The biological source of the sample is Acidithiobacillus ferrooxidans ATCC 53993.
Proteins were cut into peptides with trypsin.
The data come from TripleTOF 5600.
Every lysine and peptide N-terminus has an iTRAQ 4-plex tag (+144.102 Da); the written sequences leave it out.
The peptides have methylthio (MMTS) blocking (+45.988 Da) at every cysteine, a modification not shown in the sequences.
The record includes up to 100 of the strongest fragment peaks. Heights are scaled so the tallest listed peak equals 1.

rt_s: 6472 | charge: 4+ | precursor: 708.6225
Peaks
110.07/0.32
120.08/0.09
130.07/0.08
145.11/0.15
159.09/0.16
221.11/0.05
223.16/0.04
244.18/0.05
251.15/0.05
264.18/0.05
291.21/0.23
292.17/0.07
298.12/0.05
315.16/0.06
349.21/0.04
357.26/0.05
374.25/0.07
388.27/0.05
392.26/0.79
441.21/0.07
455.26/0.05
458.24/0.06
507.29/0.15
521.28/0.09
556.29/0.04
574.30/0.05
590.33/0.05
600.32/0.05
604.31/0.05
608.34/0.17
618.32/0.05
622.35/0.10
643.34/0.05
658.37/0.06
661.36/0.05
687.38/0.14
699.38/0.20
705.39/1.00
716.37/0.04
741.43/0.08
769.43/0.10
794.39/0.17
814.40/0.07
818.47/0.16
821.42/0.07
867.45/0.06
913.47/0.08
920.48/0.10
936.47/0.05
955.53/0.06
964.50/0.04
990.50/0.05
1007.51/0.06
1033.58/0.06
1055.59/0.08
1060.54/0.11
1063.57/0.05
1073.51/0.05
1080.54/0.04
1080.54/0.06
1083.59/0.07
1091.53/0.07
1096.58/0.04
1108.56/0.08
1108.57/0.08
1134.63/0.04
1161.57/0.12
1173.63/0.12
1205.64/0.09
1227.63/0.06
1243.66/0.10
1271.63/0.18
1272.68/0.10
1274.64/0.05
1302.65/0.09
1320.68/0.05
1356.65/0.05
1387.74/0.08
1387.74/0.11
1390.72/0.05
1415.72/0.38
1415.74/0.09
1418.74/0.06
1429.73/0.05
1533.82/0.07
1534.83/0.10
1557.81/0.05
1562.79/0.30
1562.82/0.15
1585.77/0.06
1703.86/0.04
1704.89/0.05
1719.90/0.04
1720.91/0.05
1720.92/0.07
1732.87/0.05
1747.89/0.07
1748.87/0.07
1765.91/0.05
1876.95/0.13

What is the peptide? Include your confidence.
FTQTGDGRTPPIFWQHLPTDTK
Chance of being right: 0.99

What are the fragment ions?
705.39 = y5 | 392.26 = y2 | 110.07 = imm H | 291.21 = y1 | 699.38 = b12-H2O 2+ | 608.34 = y4 | 794.39 = b6 | 159.09 = imm W | 818.47 = y6 | 1562.82 = b13 | 145.11 = tag ion | 507.29 = y3 | 687.38 = y5-H2O | 1876.95 = b15 | 1387.74 = a12 | 521.28 = b3 | 1302.65 = b11 | 1415.74 = b12 | 120.08 = imm F | 1108.56 = b9 | 1748.87 = b14 | 1083.59 = y8 | 1091.53 = b9-NH3 | 374.25 = y2-H2O | 292.17 = b1 | 1007.51 = b8 | 955.53 = y7 | 604.31 = b4-H2O | 590.33 = y4-H2O | 455.26 = internal-PPIF | 264.18 = a1 | 251.15 = internal-HL | 223.16 = internal-HL-CO | 1096.58 = y18-H2O 2+
Probable co-eluting peptide: VLFVDGALPGER (2+), giving 458.24 = y4 | 814.40 = y8 | 913.47 = y9 | 1060.54 = y10 | 1173.63 = y11